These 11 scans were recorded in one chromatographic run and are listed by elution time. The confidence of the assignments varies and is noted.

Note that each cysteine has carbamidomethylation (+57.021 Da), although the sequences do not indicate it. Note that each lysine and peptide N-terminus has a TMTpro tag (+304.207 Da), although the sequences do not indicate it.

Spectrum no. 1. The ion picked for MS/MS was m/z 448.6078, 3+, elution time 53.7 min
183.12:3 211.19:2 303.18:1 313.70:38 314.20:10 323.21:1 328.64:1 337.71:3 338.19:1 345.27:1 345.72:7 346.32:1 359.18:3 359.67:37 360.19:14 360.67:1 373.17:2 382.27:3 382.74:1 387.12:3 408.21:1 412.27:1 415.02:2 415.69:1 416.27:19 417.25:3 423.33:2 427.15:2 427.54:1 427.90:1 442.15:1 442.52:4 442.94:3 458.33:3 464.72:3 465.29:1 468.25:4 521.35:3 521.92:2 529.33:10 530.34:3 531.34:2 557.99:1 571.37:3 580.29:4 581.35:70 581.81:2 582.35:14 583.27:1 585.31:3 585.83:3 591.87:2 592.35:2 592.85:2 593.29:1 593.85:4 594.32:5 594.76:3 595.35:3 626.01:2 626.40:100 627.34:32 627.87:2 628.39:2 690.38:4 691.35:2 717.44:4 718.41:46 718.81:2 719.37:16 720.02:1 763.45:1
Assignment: YLHPILQR
Conf.: confident, 99%
Elemental formula: C57[13C]7H103N15[15N]2O14 | Theoretical neutral mass: 1342.8046 Da | Cleavages seen: 7 of 7 | Residues whose order the peaks leave open: none
Fragment matches: 313.70 y5(2+), 359.67 b3(2+), 382.27 y6(2+), 416.27 y3, 417.25 y3 iso1, 468.25 b1, 521.35 b6(2+), 529.33 y4, 530.34 y4 iso1, 581.35 b2, 585.31 b7(2+), 626.40 y5, 627.34 y5 iso1, 690.38 a3, 718.41 b3

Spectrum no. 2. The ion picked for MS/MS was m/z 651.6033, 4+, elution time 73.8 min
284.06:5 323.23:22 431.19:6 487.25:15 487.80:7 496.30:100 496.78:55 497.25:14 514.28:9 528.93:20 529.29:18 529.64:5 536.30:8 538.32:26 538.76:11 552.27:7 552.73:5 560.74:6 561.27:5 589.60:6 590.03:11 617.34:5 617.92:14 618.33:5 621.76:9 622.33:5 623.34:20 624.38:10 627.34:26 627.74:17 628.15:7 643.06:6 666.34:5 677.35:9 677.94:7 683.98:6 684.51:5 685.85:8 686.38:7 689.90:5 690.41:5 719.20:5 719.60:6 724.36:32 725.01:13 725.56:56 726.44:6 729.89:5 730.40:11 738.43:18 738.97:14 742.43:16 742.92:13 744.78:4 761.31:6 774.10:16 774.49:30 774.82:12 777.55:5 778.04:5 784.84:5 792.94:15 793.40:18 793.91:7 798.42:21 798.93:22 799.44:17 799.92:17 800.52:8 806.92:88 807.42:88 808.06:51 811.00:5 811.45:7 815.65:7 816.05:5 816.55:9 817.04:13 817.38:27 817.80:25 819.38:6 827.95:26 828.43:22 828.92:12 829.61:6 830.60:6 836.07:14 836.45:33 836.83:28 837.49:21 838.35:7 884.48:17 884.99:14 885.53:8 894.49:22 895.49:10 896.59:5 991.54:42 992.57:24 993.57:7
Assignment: PGEFTLGNIQNHPGLTSYVVR
Conf.: confident, 99%
Elemental formula: C111[13C]7H184N30[15N]2O34 | Theoretical neutral mass: 2602.3828 Da | Cleavages seen: 12 of 20 | Residues whose order the peaks leave open: P1-T5, G7-N8, Y18-R21
Fragment matches: 496.30 y9(2+), 536.30 y4, 621.76 y11(2+), 623.34 y5, 624.38 y5 iso1, 685.85 y12(2+), 724.36 y6, 738.43 b11(2+), 742.43 y13(2+), 807.42 b12(2+), 827.95 y15(2+), 836.45 b5, 837.49 y7, 838.35 y7 iso1, 894.49 y8, 895.49 y8 iso1, 991.54 y9, 992.57 y9 iso1

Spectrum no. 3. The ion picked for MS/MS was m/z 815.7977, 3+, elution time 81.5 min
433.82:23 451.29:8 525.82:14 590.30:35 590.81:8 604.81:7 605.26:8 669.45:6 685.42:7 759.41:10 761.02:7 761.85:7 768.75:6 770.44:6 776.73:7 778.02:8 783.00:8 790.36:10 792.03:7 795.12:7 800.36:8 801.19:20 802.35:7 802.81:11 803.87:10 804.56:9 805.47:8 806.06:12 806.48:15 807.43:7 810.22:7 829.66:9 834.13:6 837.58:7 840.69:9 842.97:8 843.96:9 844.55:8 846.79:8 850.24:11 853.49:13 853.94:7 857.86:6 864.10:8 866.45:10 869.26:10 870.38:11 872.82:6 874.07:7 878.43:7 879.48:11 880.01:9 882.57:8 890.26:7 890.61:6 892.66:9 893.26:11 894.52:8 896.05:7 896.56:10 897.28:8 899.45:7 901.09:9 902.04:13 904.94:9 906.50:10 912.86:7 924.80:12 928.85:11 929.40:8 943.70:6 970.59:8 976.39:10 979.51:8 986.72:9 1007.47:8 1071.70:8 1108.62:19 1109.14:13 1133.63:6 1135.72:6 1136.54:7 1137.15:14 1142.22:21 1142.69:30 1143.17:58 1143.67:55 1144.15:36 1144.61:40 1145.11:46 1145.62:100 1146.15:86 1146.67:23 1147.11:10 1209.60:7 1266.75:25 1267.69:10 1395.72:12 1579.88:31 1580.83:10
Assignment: KEPSQ(+0.98)GTTTFAVTSILR
Conf.: confident, 98%
Elemental formula: C96[13C]14H183N23[15N]4O34 | Theoretical neutral mass: 2444.3772 Da | Cleavages seen: 11 of 16 | Residues whose order the peaks leave open: K1-E2, P3-S4, S14-R17
Fragment matches: 433.82 b2(2+), 525.82 b4(2+), 590.30 b5(2+), 605.26 y11(2+), 669.45 b7(2+), 759.41 y7, 770.44 b9(2+), 790.36 y15(2+), 843.96 b10(2+), 866.45 b2, 879.48 b11(2+), 906.50 y8, 929.40 b12(2+), 970.59 b13-H2O(2+), 979.51 b13(2+), 1007.47 y9, 1108.62 y10, 1209.60 y11, 1266.75 y12, 1267.69 y12 iso1, 1395.72 y13, 1579.88 y15, 1580.83 y15 iso1

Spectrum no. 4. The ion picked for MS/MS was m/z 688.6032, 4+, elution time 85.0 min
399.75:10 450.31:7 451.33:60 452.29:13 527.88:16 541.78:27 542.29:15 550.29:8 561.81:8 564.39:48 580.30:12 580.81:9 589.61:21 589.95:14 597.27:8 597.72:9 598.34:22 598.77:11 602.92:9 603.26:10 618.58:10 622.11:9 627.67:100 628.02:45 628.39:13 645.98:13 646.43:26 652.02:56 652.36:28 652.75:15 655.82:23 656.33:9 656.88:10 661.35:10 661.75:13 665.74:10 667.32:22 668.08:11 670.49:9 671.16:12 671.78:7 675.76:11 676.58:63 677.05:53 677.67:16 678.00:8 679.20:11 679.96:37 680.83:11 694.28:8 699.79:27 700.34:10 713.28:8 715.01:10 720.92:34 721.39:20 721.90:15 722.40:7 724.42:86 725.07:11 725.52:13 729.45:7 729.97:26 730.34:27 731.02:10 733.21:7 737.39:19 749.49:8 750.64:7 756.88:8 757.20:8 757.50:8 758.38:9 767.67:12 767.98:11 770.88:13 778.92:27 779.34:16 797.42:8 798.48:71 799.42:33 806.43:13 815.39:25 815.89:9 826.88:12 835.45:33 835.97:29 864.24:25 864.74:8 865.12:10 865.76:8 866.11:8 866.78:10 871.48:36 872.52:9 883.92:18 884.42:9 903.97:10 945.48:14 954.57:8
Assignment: HLQDFHLN(+0.98)GFDHNFCLK
Conf.: fairly confident, 95%
Elemental formula: C113[13C]14H185N29[15N]4O33S | Theoretical neutral mass: 2750.3884 Da | Cleavages seen: 12 of 16 | Protein match: Aldose 1-epimerase (GALM, F7GQT3) | Protein positions: 233-249 | Taxon: Macaca mulatta | Residues whose order the peaks leave open: H1-L2, Q3-D4, G9-D11
Fragment matches: 451.33 y1, 452.29 y1 iso1, 564.39 y2, 627.67 b13(3+), 652.02 y13(3+), 655.82 b8(2+), 721.39 y9(2+), 724.42 y3, 733.21 y15(3+), 778.92 y10(2+), 798.48 b4, 799.42 b4 iso1, 815.39 b11(2+), 835.45 y11(2+), 871.48 y4, 872.52 y4 iso1, 883.92 b12(2+), 903.97 y12(2+), 945.48 b5

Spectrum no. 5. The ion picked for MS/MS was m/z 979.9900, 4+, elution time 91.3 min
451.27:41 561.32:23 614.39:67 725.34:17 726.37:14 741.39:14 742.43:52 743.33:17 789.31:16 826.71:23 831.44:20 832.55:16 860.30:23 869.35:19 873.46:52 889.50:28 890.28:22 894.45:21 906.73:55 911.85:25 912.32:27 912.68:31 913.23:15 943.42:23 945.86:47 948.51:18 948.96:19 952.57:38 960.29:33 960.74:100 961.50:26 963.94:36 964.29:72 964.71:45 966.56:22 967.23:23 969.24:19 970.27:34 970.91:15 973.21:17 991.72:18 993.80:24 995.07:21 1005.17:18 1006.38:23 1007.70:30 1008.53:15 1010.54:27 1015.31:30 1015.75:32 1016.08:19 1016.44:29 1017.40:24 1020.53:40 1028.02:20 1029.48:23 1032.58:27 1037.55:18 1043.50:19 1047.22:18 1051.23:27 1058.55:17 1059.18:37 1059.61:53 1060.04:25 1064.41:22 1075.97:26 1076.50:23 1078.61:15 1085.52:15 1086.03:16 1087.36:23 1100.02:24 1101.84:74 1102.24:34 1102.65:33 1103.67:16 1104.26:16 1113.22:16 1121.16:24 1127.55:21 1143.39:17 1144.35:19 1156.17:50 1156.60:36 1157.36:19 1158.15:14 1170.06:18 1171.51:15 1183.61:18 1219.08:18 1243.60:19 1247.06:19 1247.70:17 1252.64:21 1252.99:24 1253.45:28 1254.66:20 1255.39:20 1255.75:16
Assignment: QCTTVNLEDLVVAHHEM(+15.99)GHIQYFMQYK picked at isotope +1
Conf.: fairly confident, 95%
Elemental formula: C161[13C]14H269N41[15N]4O50S3 | Theoretical neutral mass: 3914.9403 Da | Cleavages seen: 9 of 26 | Residues whose order the peaks leave open: Q1-V5, L7-V11, V12-Q21
Fragment matches: 451.27 y1, 614.39 y2, 742.43 y3, 743.33 y3 iso1, 873.46 y4, 894.45 b5, 970.27 y21(3+), 1015.31 b23(3+), 1020.53 y5, 1059.18 b24(3+), 1075.97 b16(2+) or y14-H2O(2+), 1101.84 b25(3+), 1170.06 y16(2+), 1183.61 y6

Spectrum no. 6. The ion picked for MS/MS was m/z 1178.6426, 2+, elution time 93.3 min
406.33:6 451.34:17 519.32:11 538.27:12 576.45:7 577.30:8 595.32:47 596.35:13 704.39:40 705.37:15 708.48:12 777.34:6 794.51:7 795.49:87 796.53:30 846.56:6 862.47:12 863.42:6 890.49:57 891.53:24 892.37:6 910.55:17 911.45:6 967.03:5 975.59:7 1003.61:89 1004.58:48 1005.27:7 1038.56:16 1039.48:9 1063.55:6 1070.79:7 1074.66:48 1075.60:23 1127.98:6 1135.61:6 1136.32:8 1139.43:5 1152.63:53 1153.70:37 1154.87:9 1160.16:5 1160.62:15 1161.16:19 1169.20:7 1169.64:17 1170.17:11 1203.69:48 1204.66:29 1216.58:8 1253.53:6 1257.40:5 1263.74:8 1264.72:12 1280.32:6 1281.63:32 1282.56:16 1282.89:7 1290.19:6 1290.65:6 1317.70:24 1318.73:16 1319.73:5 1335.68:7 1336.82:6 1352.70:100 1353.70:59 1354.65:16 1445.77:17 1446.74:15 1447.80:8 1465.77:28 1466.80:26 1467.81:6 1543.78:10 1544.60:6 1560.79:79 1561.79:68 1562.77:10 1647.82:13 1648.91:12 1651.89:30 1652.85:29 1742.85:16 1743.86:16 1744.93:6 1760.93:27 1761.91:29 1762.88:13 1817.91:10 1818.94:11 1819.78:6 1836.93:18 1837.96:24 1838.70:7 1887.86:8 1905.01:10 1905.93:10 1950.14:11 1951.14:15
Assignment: TLGQWIAENQDSLGSK picked at isotope +1
Conf.: confident, 99%
Elemental formula: C91[13C]14H169N23[15N]4O33 | Theoretical neutral mass: 2354.2727 Da | Cleavages seen: 15 of 15 | Protein match: Mannose-6-phosphate isomerase (MPI, G7MYC5) | Protein positions: 70-85 | Taxon: Macaca mulatta | Residues whose order the peaks leave open: none
Fragment matches: 406.33 b1, 451.34 y1, 519.32 b2, 538.27 y2, 576.45 b3, 595.32 y3, 596.35 y3 iso1, 704.39 b4, 705.37 b4 iso1, 708.48 y4, 795.49 y5, 796.53 y5 iso1, 862.47 a5, 890.49 b5, 891.53 b5 iso1, 910.55 y6, 911.45 y6 iso1, 1003.61 b6, 1004.58 b6 iso1, 1038.56 y7, 1039.48 y7 iso1, 1074.66 b7, 1075.60 b7 iso1, 1135.61 y8-NH3, 1152.63 y8, 1153.70 y8 iso1, 1169.20 parent-H2O(2+), 1203.69 b8, 1204.66 b8 iso1, 1263.74 y9-H2O, 1264.72 y9-NH3, 1281.63 y9, 1282.56 y9 iso1, 1317.70 b9, 1318.73 b9 iso1, 1335.68 y10-NH3, 1336.82 y10-NH3 iso1, 1352.70 y10, 1353.70 y10 iso1, 1445.77 b10, 1446.74 b10 iso1, 1465.77 y11, 1466.80 y11 iso1, 1543.78 b11-NH3, 1544.60 b11-NH3 iso1, 1560.79 b11, 1561.79 b11 iso1, 1647.82 b12, 1648.91 b12 iso1, 1651.89 y12, 1652.85 y12 iso1, 1742.85 b13-H2O, 1760.93 b13, 1817.91 b14, 1836.93 y14, 1837.96 y14 iso1, 1887.86 b15-NH3, 1905.01 b15, 1905.93 b15 iso1, 1950.14 y15, 1951.14 y15 iso1

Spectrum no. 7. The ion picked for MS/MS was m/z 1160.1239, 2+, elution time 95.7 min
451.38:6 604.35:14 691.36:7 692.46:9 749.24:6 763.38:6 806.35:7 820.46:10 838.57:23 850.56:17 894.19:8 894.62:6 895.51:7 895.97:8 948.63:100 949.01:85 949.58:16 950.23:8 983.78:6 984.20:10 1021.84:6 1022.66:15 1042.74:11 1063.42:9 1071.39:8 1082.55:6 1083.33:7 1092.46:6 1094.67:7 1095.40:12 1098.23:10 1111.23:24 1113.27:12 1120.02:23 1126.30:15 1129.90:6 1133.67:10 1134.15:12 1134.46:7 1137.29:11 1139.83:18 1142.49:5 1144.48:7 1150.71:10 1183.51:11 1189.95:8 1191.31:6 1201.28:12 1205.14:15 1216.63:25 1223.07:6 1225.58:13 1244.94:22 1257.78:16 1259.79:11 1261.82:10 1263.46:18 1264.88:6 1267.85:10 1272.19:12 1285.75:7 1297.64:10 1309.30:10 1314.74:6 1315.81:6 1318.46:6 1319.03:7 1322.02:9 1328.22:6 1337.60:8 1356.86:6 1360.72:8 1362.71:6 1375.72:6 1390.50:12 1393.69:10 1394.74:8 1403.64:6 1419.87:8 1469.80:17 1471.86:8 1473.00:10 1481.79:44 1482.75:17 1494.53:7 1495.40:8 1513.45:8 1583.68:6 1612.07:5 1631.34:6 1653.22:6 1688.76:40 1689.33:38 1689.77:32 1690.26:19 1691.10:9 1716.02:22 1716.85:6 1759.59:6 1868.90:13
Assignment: LADSFPTNFGDSAGALK
Conf.: confident, 99%
Elemental formula: C92[13C]14H165N21[15N]4O32 | Theoretical neutral mass: 2318.2404 Da | Cleavages seen: 9 of 16 | Residues whose order the peaks leave open: L1-D3, P6-N8, G10-D11, G14-L16
Fragment matches: 451.38 y1, 604.35 b3, 691.36 b4, 692.46 y4, 763.38 y5, 820.46 b5-H2O, 838.57 b5, 850.56 y6, 948.63 y7-NH3, 1022.66 y8, 1133.67 b8-NH3, 1150.71 b8, 1297.64 b9, 1337.60 b10-NH3, 1469.80 b11, 1481.79 y12, 1482.75 y12 iso1, 1716.02 y14, 1716.85 y14 iso1, 1868.90 b16

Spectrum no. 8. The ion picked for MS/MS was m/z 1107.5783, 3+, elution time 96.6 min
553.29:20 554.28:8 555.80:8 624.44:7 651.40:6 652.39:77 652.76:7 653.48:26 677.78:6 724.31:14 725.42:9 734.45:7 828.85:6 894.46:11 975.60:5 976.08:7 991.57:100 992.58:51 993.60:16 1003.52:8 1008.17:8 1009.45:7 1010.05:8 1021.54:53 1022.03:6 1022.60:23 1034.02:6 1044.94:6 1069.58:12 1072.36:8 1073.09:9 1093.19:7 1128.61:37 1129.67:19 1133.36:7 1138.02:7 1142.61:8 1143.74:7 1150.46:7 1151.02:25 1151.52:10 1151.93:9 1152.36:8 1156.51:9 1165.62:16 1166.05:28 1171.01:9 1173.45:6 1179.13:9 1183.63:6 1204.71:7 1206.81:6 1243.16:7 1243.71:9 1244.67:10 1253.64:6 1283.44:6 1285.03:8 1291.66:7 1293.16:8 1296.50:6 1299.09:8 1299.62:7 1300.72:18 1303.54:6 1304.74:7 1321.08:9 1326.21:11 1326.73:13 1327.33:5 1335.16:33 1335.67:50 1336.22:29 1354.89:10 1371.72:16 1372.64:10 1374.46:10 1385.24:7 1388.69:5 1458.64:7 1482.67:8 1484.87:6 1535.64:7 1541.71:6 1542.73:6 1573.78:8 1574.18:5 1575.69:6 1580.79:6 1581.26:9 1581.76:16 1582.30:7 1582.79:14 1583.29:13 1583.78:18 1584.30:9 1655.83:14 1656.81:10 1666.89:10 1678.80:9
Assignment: TFVPGSQPGEFTLGNIQN(+0.98)HPGLTSYVVR
Conf.: fairly confident, 90%
Elemental formula: C144[13C]7H231N37[15N]2O45 | Theoretical neutral mass: 3319.7162 Da | Cleavages seen: 13 of 27 | Residues whose order the peaks leave open: T1-F2, P4-Q7, P8-E10, F11-L13, G14-N15, G21-L22, T23-V27
Fragment matches: 553.29 b2, 554.28 b2 iso1, 624.44 a3, 652.39 b3, 724.31 y6, 894.46 y8, 975.60 b16(2+), 991.57 y9, 992.58 y9 iso1, 1003.52 b7-H2O, 1021.54 b7, 1128.61 y10, 1129.67 y10 iso1, 1151.02 y21(2+), 1166.05 b19(2+), 1243.71 y11, 1299.09 b22(2+), 1304.74 b10, 1326.21 y25-H2O(2+), 1335.67 y25(2+), 1371.72 y12, 1372.64 y12 iso1, 1484.87 y13, 1573.78 b27(2+), 1580.79 y14-H2O, 1581.76 y14-NH3, 1655.83 y15, 1656.81 y15 iso1

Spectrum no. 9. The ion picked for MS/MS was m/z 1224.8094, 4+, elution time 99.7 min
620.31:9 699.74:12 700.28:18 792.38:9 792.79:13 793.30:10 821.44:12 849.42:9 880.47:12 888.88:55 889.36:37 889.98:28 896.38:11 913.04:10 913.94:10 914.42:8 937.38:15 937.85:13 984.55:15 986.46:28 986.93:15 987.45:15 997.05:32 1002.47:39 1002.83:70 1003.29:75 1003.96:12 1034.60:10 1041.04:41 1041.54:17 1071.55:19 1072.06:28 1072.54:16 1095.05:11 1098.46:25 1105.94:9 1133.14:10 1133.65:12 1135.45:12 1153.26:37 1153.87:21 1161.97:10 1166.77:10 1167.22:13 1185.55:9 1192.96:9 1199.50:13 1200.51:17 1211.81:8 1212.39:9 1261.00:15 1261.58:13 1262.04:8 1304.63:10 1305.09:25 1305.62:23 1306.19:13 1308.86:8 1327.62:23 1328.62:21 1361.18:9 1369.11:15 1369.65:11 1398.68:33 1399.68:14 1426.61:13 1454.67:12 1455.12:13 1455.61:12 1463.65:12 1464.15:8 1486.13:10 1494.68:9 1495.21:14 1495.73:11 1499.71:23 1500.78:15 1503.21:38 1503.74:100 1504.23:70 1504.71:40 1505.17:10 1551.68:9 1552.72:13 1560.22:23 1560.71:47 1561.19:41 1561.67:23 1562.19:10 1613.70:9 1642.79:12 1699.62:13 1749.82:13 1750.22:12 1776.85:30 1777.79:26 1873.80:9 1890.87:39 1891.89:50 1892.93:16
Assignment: WESNYNTQATNYNPGDQSTDYGIFQINSHYWCNN(+0.98)GK
Conf.: tentative, 60%
Close rivals: WESNYNTQATNYNPGDQSTDYGIFQINSHYWCN(+0.98)NGK [doubtful, 15%]; WESNYNTQATNYNPGDQSTDYGIFQIN(+0.98)SHYWCNNGK [doubtful, 15%]
The peaks do not settle the modification site.
Protein match: Lysozyme C (LYZ, P30201) | Protein positions: 52-87 | Taxon: Macaca mulatta
Fragment matches (first sequence): 620.31 b2, 821.44 b4, 880.47 y5-NH3, 984.55 b5, 1002.83 y23(3+), 1041.04 y24(3+), 1098.46 b6, 1199.50 b7, 1261.58 y18(2+), 1305.09 y19(2+) or y31(3+), 1327.62 b8, 1328.62 b8 iso1, 1398.68 b9, 1399.68 b9 iso1, 1426.61 y21(2+) or y34(3+), 1455.12 y22(2+), 1499.71 b10, 1500.78 b10 iso1, 1503.74 y23(2+), 1560.71 y24(2+), 1613.70 b11, 1699.62 y26(2+), 1749.82 y27(2+), 1776.85 b12, 1777.79 b12 iso1, 1873.80 b13-NH3, 1890.87 b13

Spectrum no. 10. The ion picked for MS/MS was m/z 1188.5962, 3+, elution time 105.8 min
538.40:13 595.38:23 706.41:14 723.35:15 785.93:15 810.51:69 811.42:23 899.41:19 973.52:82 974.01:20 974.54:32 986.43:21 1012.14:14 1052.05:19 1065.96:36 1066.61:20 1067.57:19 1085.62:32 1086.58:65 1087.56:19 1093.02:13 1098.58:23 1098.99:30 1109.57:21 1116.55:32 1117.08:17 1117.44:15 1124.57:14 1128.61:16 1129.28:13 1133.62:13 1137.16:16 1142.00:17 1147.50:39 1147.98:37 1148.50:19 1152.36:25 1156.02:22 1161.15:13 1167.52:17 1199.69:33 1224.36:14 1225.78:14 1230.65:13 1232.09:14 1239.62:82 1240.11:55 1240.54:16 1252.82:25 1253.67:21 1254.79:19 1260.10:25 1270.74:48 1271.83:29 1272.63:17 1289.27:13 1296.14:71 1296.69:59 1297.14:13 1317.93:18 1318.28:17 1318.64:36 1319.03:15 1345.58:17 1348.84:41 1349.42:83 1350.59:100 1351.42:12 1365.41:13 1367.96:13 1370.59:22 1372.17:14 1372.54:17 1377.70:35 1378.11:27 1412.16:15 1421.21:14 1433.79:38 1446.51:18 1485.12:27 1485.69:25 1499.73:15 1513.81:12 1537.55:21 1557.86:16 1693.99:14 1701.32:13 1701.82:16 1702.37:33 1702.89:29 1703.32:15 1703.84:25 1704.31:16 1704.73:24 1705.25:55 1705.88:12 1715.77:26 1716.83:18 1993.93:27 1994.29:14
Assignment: WGSTYSVSVVETDYDHYALLYSQGSK
Conf.: confident, 99%
Elemental formula: C150[13C]14H241N33[15N]4O51 | Theoretical neutral mass: 3562.7753 Da | Cleavages seen: 16 of 25 | Residues whose order the peaks leave open: G2-Y5, S8-E11, T12-D13, Y14-D15, S25-K26
Fragment matches: 538.40 y2, 595.38 y3, 706.41 y4-NH3, 723.35 y4, 785.93 y11(2+), 810.51 y5, 811.42 y5 iso1, 899.41 b5, 973.52 y6, 986.43 b6, 1065.96 b16(2+), 1085.62 b7, 1086.58 y7, 1087.56 y7 iso1, 1147.98 b17(2+), 1199.69 y8, 1230.65 b19-H2O(2+), 1239.62 b19(2+), 1270.74 y9, 1271.83 y9 iso1, 1296.14 b20(2+), 1377.70 b21(2+), 1412.16 b22-H2O(2+), 1421.21 b22(2+), 1433.79 y10, 1485.12 b23(2+), 1499.73 b11, 1513.81 b24(2+), 1537.55 y25(2+), 1715.77 b13, 1716.83 b13 iso1, 1993.93 b15

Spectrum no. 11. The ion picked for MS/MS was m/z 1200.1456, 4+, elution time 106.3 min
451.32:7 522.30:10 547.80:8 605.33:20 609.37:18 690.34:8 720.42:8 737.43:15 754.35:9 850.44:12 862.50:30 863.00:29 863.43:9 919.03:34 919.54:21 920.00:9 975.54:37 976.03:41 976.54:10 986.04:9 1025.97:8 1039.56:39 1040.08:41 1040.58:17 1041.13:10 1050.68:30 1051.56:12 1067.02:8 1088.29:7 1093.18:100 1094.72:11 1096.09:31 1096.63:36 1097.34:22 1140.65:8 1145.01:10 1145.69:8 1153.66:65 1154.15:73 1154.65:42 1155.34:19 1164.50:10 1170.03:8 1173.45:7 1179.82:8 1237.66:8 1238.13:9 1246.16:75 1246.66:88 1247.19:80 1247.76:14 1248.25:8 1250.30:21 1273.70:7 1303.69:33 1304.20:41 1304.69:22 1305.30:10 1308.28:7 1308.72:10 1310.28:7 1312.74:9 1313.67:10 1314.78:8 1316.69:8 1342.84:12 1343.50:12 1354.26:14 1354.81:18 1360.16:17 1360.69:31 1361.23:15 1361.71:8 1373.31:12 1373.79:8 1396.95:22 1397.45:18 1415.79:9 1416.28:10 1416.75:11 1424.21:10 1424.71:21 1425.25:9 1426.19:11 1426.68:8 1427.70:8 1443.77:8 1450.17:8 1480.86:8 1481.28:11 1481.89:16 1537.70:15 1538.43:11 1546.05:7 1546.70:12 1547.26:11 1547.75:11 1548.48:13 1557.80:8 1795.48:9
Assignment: NQKDDVAQTDLLQIDPNFGSKEDFDSLLQSAK picked at isotope +1
Conf.: tentative, 60%
Close rivals: NQKDDVAQTDLLQIDPN(+0.98)FGSKEDFDSLLQSAK [doubtful, 20%]; NQKDDVAQTDLLQ(+0.98)IDPNFGSKEDFDSLLQSAK [doubtful, 10%]
Fragment matches (first sequence): 451.32 y1, 522.30 y2, 547.80 b4(2+), 605.33 b5(2+), 609.37 y3, 690.34 b7(2+), 720.42 y4-NH3, 737.43 y4, 754.35 b8(2+), 850.44 y5, 862.50 b10(2+), 919.03 b11(2+), 976.03 b12(2+), 1039.56 b13(2+), 1050.68 y7, 1051.56 y7 iso1, 1067.02 y14(2+), 1094.72 b4, 1096.09 b14(2+), 1140.65 y15(2+), 1153.66 b15(2+), 1246.66 y17(2+), 1273.70 y29(3+), 1303.69 y18(2+), 1308.72 b6, 1312.74 y9, 1316.69 b27(3+), 1354.26 b28(3+), 1360.69 y19(2+), 1424.71 y20(2+), 1427.70 y10, 1481.28 y21(2+), 1537.70 y22(2+)

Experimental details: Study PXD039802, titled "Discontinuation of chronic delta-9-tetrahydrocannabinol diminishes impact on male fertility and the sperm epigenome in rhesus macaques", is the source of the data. Sample from Macaca mulatta. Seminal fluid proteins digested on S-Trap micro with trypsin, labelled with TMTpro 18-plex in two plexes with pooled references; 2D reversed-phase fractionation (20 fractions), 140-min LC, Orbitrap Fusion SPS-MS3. Sample conditions: run type: fraction series; material: seminal fluid; mixed conditions: pre-THC, moderate THC, heavy THC and post-discontinuation samples plus pooled reference. Digestion: trypsin. Measured on Orbitrap Fusion. The fragment scans are low resolution (about ±0.5 m/z).